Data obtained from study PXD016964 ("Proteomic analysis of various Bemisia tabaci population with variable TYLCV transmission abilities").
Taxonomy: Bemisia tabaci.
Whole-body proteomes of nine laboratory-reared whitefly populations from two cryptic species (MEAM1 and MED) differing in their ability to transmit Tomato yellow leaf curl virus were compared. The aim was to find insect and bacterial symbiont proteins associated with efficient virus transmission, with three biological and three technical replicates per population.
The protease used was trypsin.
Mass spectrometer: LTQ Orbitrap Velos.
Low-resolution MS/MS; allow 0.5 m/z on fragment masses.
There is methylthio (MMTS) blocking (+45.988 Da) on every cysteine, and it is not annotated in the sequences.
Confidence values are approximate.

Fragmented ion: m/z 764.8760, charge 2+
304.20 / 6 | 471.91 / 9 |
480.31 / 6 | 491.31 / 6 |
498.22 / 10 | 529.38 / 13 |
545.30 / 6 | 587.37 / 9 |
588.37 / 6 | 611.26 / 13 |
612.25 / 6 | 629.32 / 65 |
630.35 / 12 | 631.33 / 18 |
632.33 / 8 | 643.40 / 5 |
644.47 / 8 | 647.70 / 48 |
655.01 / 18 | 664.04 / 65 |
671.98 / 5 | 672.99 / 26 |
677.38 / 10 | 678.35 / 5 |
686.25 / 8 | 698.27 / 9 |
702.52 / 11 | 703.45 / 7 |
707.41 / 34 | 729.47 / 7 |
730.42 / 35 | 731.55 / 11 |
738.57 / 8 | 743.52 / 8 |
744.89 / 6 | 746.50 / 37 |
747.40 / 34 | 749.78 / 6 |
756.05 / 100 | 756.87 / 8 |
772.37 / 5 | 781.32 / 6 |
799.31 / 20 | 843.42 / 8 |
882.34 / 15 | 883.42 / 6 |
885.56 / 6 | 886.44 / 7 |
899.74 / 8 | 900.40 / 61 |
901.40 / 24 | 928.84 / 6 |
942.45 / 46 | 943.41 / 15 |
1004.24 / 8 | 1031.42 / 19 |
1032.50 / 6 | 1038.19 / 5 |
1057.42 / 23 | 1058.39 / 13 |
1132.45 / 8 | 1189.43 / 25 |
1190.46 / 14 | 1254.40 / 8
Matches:
1. DSHGTMGLTPSGIQK (99%)
PTMs: none | Cleavages seen: 8 of 14 | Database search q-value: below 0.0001 | Organism: Bemisia tabaci | Neutral mass: 1527.737 Da
Fragment annotation: 480.31 [b5-H2O]; 498.22 [b5]; 611.26 [b6-H2O or y6-H2O]; 629.32 [y6 or b6]; 655.01 [y13-H2O^2+]; 664.04 [y13^2+]; 686.25 [b7]; 707.41 [y14^2+]; 730.42 [y7]; 731.55 [y7 M+1]; 756.05 [prec-H2O^2+]; 781.32 [b8-H2O]; 799.31 [b8]; 843.42 [y8]; 882.34 [b9-H2O]; 900.40 [y9 or b9]; 1031.42 [y10]; 1032.50 [y10 M+1]; 1132.45 [y11]; 1189.43 [y12]; 1190.46 [y12 M+1]; 1254.40 [b13]